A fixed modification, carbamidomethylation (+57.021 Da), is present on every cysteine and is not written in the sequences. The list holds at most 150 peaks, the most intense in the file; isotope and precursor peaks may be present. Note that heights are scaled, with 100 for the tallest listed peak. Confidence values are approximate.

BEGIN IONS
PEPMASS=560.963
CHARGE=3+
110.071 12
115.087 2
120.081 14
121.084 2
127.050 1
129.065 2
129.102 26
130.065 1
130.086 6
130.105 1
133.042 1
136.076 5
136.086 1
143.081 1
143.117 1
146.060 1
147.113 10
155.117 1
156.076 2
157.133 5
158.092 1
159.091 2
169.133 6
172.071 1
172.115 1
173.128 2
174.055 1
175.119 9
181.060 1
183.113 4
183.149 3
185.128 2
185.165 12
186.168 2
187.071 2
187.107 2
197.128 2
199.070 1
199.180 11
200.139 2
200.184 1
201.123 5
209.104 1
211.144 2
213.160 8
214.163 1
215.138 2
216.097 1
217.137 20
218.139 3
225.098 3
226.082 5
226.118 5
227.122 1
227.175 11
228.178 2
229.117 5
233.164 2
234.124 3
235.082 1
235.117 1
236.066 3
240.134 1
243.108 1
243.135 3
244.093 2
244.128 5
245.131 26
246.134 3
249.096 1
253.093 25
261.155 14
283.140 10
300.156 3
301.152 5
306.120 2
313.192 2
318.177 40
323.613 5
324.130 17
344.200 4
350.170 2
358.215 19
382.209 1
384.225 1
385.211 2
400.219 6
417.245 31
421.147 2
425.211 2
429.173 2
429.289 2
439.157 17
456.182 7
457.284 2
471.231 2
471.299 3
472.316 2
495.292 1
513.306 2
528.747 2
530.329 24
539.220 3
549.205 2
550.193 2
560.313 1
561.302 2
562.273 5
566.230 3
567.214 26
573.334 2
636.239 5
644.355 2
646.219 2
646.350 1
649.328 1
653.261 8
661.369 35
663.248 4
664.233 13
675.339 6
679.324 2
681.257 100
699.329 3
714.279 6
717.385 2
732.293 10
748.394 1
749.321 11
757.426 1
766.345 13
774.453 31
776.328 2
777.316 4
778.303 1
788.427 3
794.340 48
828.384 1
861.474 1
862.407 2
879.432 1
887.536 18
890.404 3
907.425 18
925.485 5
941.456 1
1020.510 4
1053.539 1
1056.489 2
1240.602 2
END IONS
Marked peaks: 110.07 (immonium H), 127.05 (b2^2+), 129.10 (y1-H2O), 130.09 (y1-NH3), 130.11 (y1-H2O 13C), 147.11 (y1), 172.07 (int(GN)), 185.17 (int(LV-CO)), 186.17 (int(LV-CO) 13C), 187.07 (int(AD)), 199.18 (int(IL-CO)), 200.18 (int(IL-CO) 13C), 209.10 (int(HA)), 213.16 (int(LV)), 214.16 (int(LV) 13C), 216.10 (int(DQ-CO)), 217.14 (int(IM-CO)), 218.14 (int(IM-CO) 13C), 225.10 (a2), 227.18 (int(IL)), 228.18 (int(IL) 13C), 235.08 (b2-H2O), 243.11 (int(QN)), 244.09 (int(DQ)), 244.13 (y2-NH3), 245.13 (int(IM)), 246.13 (int(IM) 13C), 253.09 (b2), 261.16 (y2), 301.15 (y3-NH3), 306.12 (b3-H2O), 318.18 (y3), 324.13 (b3), 344.20 (int(MLV)), 358.22 (int(LIM)), 384.23 (int(LVGN)), 400.22 (y4-NH3), 417.25 (y4), 421.15 (b4-H2O), 429.17 (int(ADQN)), 439.16 (b4), 457.28 (int(IMLV)), 471.30 (int(ILIM)), 513.31 (y5-NH3), 530.33 (y5), 539.22 (a5), 549.21 (b5-H2O), 550.19 (b5-NH3), 567.21 (b5), 653.26 (a6), 661.37 (y6), 663.25 (b6-H2O), 664.23 (b6-NH3), 681.26 (b6), 757.43 (y7-NH3), 766.35 (a7), 774.45 (y7), 776.33 (b7-H2O), 777.32 (b7-NH3), 794.34 (b7), 879.43 (a8), 887.54 (y8), 890.40 (b8-NH3), 907.43 (b8), 1020.51 (b9)
Candidates: {"DHADQNILIMLVGNK": "confident"}
Modified residues: none
Calculated mass: 1679.8665 Da
Bonds covered: 13 of 14
Precursor neutral mass: 1679.867 Da
Order taken from the database: D1-H2

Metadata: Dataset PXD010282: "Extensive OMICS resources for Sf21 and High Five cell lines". Species in the dataset: Spodoptera frugiperda and Trichoplusia ni. Proteins were cut into peptides with trypsin. Peaks come from MaxQuant's processed lists, in which most multiply charged fragments are given as 1+.